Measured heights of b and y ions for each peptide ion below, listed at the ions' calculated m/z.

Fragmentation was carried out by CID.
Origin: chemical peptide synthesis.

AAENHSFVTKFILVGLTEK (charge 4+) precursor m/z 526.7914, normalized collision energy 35
189.105, 1 = y3++
262.117, 1 = b5++
272.124, 1 = b3
274.158, 2 = y5++
276.155, 2 = y2
323.692, 9 = y6++
362.517, 2 = b10+++
377.203, 9 = y3
379.167, 4 = b7++
380.234, 2 = y7++
383.241, 2 = y10+++
386.167, 1 = b4
411.540, 3 = b11+++
416.924, 3 = y11+++
428.701, 6 = b8++
449.235, 7 = b12+++
449.946, 3 = y12+++
479.225, 5 = b9++
486.930, 18 = b13+++
490.287, 11 = y4
498.969, 16 = y13+++
510.310, 19 = y9++
519.952, 1 = b14+++
543.272, 2 = b10++
547.309, 44 = y5
573.666, 6 = y15+++
574.358, 5 = y10++
576.654, 5 = b16+++
610.337, 6 = b17+++
611.680, 10 = y16+++
616.807, 6 = b11++
624.882, 13 = y11++
646.377, 17 = y6
653.351, 3 = b18+++
654.695, 100 = y17+++
673.349, 23 = b12++
674.416, 14 = y12++
678.374, 23 = y18+++
729.891, 64 = b13++
747.950, 3 = y13++
757.326, 3 = b7
759.461, 5 = y7
779.425, 11 = b14++
791.466, 4 = y14++
807.936, 11 = b15++
856.395, 3 = b8
864.478, 1 = b16++
872.545, 1 = y8
915.001, 1 = b17++
917.017, 1 = y16++
957.442, 4 = b9
979.523, 1 = b18++
981.538, 1 = y17++
1019.614, 1 = y9
1085.537, 1 = b10
1147.708, 1 = y10
1248.756, 1 = y11
1345.690, 1 = b12

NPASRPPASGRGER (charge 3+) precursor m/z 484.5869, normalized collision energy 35
175.119, 27 = y1
212.103, 6 = b2
283.140, 3 = b3
287.656, 2 = y5++
304.162, 1 = y2
312.167, 1 = b6++
331.172, 1 = y6++
361.183, 5 = y3
366.691, 2 = y7++
370.172, 2 = b4
396.212, 1 = b8++
415.217, 4 = y8++
439.728, 2 = b9++
463.744, 30 = y9++
517.284, 2 = y4
526.273, 9 = b5
541.794, 4 = y10++
546.289, 9 = b11++
574.800, 4 = b12++
585.310, 16 = y11++
620.829, 13 = y12++
639.321, 100 = b13++
661.338, 10 = y6
669.355, 4 = y13++
720.379, 1 = b7
829.427, 1 = y8
926.480, 1 = y9
935.469, 1 = b10

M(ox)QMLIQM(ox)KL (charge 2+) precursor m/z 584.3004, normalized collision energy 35
260.197, 47 = y2
268.149, 2 = y4++
276.101, 13 = b2
381.233, 1 = y6++
407.142, 52 = b3
407.232, 52 = y3
510.783, 3 = y8++
518.753, 83 = b8++
520.226, 60 = b4
535.291, 76 = y4
633.310, 62 = b5
648.375, 42 = y5
761.368, 54 = b6
761.459, 54 = y6
892.499, 2 = y7
908.404, 100 = b7
1020.558, 1 = y8
1036.499, 6 = b8

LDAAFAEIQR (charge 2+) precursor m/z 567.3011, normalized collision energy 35
175.119, 4 = y1
229.118, 15 = b2
300.155, 20 = b3
303.178, 13 = y2
371.193, 21 = b4
382.208, 4 = y6++
416.262, 19 = y3
417.727, 4 = y7++
453.246, 12 = y8++
510.759, 1 = y9++
518.261, 35 = b5
545.304, 43 = y4
589.298, 15 = b6
616.341, 100 = y5
718.341, 12 = b7
763.410, 99 = y6
831.425, 12 = b8
834.447, 24 = y7
905.484, 29 = y8
959.483, 13 = b9
1020.511, 3 = y9

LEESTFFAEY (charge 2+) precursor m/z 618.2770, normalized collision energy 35
182.081, 17 = y1
243.134, 5 = b2
311.124, 13 = y2
372.177, 10 = b3
382.161, 33 = y3
459.209, 11 = b4
529.229, 100 = y4
560.256, 25 = b5
676.298, 42 = y5
707.325, 80 = b6
777.345, 9 = y6
854.393, 51 = b7
864.377, 6 = y7
925.430, 26 = b8
993.420, 1 = y8
1054.473, 67 = b9
1122.463, 1 = y9

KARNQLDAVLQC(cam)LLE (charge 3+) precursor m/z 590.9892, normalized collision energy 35
200.139, 1 = b2
261.145, 7 = y2
299.675, 1 = b5++
356.217, 1 = b6++
356.240, 1 = b3
374.229, 1 = y3
413.730, 1 = b7++
449.249, 1 = b8++
470.283, 1 = b4
498.783, 3 = b9++
534.259, 3 = y4
555.325, 4 = b10++
598.342, 1 = b5
619.354, 9 = b11++
662.318, 1 = y5
699.370, 12 = b12++
711.426, 1 = b6
755.912, 86 = b13++
775.402, 1 = y6
786.414, 1 = y13++
812.454, 100 = b14++
821.933, 1 = y14++
826.453, 1 = b7
874.470, 1 = y7
897.490, 1 = b8
945.507, 1 = y8
996.559, 1 = b9
1060.534, 1 = y9
1109.643, 1 = b10
1415.720, 1 = y12

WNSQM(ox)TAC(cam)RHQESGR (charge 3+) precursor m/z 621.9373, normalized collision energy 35
175.119, 1 = y1
224.611, 1 = y4++
232.140, 1 = y2
288.640, 1 = y5++
301.130, 11 = b2
319.172, 4 = y3
357.170, 2 = y6++
388.162, 4 = b3
435.220, 3 = y7++
448.215, 6 = y4
516.220, 17 = b4
550.754, 11 = y9++
576.240, 11 = b9++
576.274, 11 = y5
601.278, 45 = y10++
663.255, 2 = b5
708.798, 4 = b11++
713.333, 5 = y6
738.825, 19 = y12++
764.303, 2 = b6
773.320, 10 = b12++
782.341, 100 = y13++
816.836, 1 = b13++
839.363, 34 = y14++
845.346, 17 = b14++
869.434, 3 = y7
995.371, 1 = b8
1348.584, 1 = y11